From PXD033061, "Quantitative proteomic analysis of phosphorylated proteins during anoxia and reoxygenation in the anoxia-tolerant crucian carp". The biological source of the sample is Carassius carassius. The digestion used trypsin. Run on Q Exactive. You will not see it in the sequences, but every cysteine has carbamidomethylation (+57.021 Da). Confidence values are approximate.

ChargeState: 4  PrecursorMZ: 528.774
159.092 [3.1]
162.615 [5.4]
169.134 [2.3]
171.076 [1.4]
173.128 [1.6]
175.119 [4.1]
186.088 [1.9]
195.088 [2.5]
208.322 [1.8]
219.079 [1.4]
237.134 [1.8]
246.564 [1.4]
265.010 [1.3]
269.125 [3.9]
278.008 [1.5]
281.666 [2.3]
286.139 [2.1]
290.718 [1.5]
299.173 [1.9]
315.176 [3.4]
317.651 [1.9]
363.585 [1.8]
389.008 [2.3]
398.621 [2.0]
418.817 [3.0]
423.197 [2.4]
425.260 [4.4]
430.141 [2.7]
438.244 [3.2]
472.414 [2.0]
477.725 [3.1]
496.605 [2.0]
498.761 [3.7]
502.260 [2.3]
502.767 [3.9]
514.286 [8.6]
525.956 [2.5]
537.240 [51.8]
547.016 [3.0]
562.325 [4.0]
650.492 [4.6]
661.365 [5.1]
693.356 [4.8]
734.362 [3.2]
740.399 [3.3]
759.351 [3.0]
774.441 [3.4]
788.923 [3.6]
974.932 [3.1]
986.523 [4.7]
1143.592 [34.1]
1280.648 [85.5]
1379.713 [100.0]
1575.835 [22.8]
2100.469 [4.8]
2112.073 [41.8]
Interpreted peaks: y1 = 175.119, y7 = 693.356, y9(2+) = 498.761, y10 = 1143.592, y11 = 1280.648, y12 = 1379.713, y14 = 1575.835, y14(3+) = 525.956, b2 = 195.088, b4 = 423.197, b5 = 537.240, b5(2+) = 269.125, b6(2+) = 317.651, prec = 2112.073, internal VH = 237.134, internal GEV = 286.139
Best candidate: HGEVNPVVHFFRSLGSSSR
Probability correct: 0.99
PTMs: none
Bond coverage: 10 of 18
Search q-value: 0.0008
Precursor neutral mass: 2111.067 Da